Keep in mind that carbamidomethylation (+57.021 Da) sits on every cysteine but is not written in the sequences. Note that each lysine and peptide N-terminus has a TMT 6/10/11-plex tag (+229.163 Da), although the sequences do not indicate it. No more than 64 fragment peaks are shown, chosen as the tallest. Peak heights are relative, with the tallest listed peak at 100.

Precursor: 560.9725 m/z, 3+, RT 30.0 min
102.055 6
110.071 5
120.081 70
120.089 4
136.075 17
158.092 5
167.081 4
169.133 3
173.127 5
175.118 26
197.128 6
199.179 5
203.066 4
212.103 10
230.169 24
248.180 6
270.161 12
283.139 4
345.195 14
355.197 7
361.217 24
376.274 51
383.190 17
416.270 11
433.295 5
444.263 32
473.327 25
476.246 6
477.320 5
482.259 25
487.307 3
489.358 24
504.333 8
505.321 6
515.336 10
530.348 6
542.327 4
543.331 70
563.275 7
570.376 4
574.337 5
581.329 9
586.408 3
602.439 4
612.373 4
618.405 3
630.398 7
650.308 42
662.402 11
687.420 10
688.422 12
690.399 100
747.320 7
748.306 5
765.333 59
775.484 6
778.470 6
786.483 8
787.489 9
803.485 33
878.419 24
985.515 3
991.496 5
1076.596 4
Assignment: DVVFLIDSSDSVR (confidence 0.99)
Chemical formula: C71[13C]4H122N17[15N]O25 | Monoisotopic mass: 1679.8933 Da | Precursor mass error: +1.4 ppm | Explained intensity: 62% | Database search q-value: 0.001 | Source protein: Collagen alpha-3(VI) chain (COL6A3, P15989) | Residues: 1441-1453 | Species: Gallus gallus | Measured neutral mass: 1679.896 Da
Fragment matches: 175.118 -> y1, 361.217 -> y3, 476.246 -> y4, 563.275 -> y5, 650.308 -> y6, 765.333 -> y7, 878.419 -> y8, 991.496 -> y9, 345.195 -> b1, 444.263 -> b2, 543.331 -> b3, 690.399 -> b4, 803.485 -> b5, 158.092 -> y1-17, 747.320 -> y7-18, 748.306 -> y7-17, 416.270 -> a2, 515.336 -> a3, 662.402 -> a4, 775.484 -> a5, 203.066 -> DS internal, 120.081 -> imm. F, 230.169 -> whole tag

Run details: Biological source: Gallus gallus. Conditions of this sample: strain: specific-pathogen-free chicken; material: bursa of Fabricius; fraction: 8. Proteins were digested with trypsin. Peptides were fragmented with HCD and the spectra were recorded on Q Exactive Plus.